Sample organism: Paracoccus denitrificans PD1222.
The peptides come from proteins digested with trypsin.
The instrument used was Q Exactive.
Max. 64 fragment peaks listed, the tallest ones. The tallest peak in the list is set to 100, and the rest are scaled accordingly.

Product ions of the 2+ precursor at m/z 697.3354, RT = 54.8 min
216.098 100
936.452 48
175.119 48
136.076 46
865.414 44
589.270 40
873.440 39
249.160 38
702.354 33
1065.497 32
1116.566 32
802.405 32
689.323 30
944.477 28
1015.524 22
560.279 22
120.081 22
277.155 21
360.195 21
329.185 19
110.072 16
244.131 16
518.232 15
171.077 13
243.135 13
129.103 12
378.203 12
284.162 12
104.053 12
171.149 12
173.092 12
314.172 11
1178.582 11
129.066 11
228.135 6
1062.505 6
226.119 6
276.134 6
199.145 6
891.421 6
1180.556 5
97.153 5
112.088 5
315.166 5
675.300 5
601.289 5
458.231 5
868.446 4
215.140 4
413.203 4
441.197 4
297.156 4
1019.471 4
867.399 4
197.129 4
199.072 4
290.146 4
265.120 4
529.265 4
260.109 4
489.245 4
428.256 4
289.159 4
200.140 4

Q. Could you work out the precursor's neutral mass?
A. The value is 1392.656 Da, the product of (m/z − 1.00728) and 2.

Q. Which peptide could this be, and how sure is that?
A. TNLEAYIANNDR (confidence 0.90)

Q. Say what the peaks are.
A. b2 = 216.098, y8 = 936.452, y1 = 175.119, imm. Y = 136.076, y7 = 865.414, y5 = 589.270, y6 = 702.354, y9 = 1065.497, b3 = 329.185, y4 = 518.232, LE internal = 243.135, LEA internal = 314.172, y10 = 1178.582, NL internal = 228.135, imm. R-NH3 = 112.088, b6-NH3 = 675.300, LE-CO internal = 215.140, b4-NH3 = 441.197, b2-NH3 = 199.072, y2 = 290.146, b5 = 529.265, NL-CO internal = 200.140
Likely co-fragmented peptide: LYTAAALEAEANR (2+), giving b2 = 277.155, b3 = 378.203, y4 = 489.245, y5 = 560.279, y6 = 689.323, y7 = 802.405, y8 = 873.440, y9 = 944.477, y10 = 1015.524, y11 = 1116.566